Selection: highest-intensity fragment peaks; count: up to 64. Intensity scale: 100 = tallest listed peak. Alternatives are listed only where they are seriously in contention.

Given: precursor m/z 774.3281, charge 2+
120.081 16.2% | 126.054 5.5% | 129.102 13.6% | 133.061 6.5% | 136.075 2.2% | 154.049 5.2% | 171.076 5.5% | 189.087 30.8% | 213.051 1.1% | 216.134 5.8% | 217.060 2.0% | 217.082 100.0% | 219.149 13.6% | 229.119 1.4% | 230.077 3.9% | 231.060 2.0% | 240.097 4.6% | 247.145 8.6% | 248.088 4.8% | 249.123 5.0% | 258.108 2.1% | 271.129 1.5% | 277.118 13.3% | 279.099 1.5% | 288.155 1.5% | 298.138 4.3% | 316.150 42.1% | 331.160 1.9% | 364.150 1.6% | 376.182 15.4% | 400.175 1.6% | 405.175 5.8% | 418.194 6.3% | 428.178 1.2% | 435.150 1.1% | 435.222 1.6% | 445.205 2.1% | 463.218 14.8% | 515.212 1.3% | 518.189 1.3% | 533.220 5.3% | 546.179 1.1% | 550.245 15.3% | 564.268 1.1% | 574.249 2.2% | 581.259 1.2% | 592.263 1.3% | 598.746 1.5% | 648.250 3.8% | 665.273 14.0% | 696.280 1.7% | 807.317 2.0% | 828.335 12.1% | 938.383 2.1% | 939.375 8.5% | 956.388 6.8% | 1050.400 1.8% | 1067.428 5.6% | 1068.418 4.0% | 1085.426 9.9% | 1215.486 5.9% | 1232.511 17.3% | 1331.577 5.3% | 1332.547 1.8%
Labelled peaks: 217.082: b2, 316.150: b3, 189.087: a2, 1232.511: y10, 120.081: immonium F, 376.182: y3, 550.245: y5, 463.218: b4, 665.273: y6, 219.149: int(VF-CO), 277.118: int(FE), 828.335: y7, 247.145: int(VF), 939.375: y8-NH3, 956.388: y8, 133.061: y1, 418.194: int(DSSK), 1215.486: y10-NH3, 216.134: int(SK), 405.175: int(FEQ), 1067.428: b9-H2O, 1331.577: y11, 533.220: y5-NH3, 249.123: int(FE-CO), 248.088: y2, 240.097: int(EQ-H2O), 298.138: b3-H2O, 1068.418: b9-NH3, 230.077: y2-H2O, 648.250: y6-NH3, 136.075: immonium Y, 574.249: b5-H2O, 445.205: b4-H2O, 258.108: int(EQ), 938.383: y8-H2O, 231.060: y2-NH3, 331.160: int(SKD), 435.222: a4, 288.155: a3, 279.099: int(YD), 229.119: int(EV), 592.263: b5, 564.268: a5
Candidates:
1) SEVFEQYDSSKDN - confident, 99%
PTMs: none | Calculated mass: 1546.6423 Da | Mass error: -0.5 ppm | Intensity explained: 87% | Protein match: 30S ribosomal protein S3, chloroplastic (TRIADDRAFT_38207, B3S7B3) | Neutral mass: 1546.642 Da

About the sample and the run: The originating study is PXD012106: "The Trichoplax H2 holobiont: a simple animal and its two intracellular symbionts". The sample was sourced from Trichoplax sp. H2. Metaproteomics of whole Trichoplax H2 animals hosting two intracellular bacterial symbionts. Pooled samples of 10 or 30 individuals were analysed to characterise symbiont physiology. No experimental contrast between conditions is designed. Experimental condition: material: whole animals. The peptides come from proteins digested with trypsin. Acquired on Q Exactive with HCD.